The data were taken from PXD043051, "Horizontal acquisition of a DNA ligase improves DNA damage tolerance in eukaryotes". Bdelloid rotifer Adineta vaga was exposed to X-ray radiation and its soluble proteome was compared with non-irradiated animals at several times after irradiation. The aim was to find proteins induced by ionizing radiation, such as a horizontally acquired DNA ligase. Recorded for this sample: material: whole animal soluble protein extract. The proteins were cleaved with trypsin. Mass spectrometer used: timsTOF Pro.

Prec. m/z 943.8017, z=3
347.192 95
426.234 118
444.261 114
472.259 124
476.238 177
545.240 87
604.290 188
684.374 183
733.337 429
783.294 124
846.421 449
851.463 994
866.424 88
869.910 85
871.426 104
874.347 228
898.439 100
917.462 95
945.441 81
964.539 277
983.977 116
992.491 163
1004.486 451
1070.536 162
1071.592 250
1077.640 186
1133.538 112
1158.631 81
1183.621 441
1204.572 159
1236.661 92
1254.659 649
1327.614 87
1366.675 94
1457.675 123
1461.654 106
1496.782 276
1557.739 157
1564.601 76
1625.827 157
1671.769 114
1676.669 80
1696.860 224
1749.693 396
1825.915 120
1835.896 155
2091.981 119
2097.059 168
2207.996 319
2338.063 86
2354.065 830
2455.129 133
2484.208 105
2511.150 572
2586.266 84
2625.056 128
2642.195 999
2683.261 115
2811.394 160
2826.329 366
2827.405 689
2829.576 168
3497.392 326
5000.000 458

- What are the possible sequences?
  AELEKEEIQLALEEAESALEQEEAK
Posterior probability: 99%

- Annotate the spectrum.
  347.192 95 y_3
426.234 118 ?
444.261 114 ?
472.259 124 ?
476.238 177 y_4
545.240 87 ?
604.290 188 y_5
684.374 183 b_12++
733.337 429 y_6
783.294 124 ?
846.421 449 y_7
851.463 994 ?
866.424 88 ?
869.910 85 ?
871.426 104 y_16-H2O++
874.347 228 ?
898.439 100 ?
917.462 95 y_8
945.441 81 ?
964.539 277 ?
983.977 116 b_18-NH3++
992.491 163 b_18++
1004.486 451 y_9
1070.536 162 b_9
1071.592 250 ?
1077.640 186 ?
1133.538 112 y_10
1158.631 81 ?
1183.621 441 b_10
1204.572 159 y_11
1236.661 92 b_11-H2O
1254.659 649 b_11
1327.614 87 ?
1366.675 94 ?
1457.675 123 ?
1461.654 106 ?
1496.782 276 b_13
1557.739 157 y_14-H2O
1564.601 76 ?
1625.827 157 b_14
1671.769 114 ?
1676.669 80 ?
1696.860 224 b_15
1749.693 396 ?
1825.915 120 b_16
1835.896 155 ?
2091.981 119 ?
2097.059 168 b_19
2207.996 319 ?
2338.063 86 ?
2354.065 830 ?
2455.129 133 ?
2484.208 105 ?
2511.150 572 ?
2586.266 84 ?
2625.056 128 ?
2642.195 999 ?
2683.261 115 b_24
2811.394 160 ?
2826.329 366 ?
2827.405 689 ?
2829.576 168 ?
3497.392 326 ?
5000.000 458 ?

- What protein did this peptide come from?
  Myosin heavy chain (EDS130_LOCUS32064, A0A815FLX4, Adineta ricciae), residues 1532 to 1556; the same sequence is also encoded elsewhere (other genes: 2).

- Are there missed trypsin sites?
  missed=1; after K5.

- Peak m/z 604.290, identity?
  That's y_5 at m/z 604.290, in other words the last 5 residues (QEEAK), charge 1+.

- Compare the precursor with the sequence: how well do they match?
  m/z calculated: 943.8011. Resulting error: +0.6 ppm.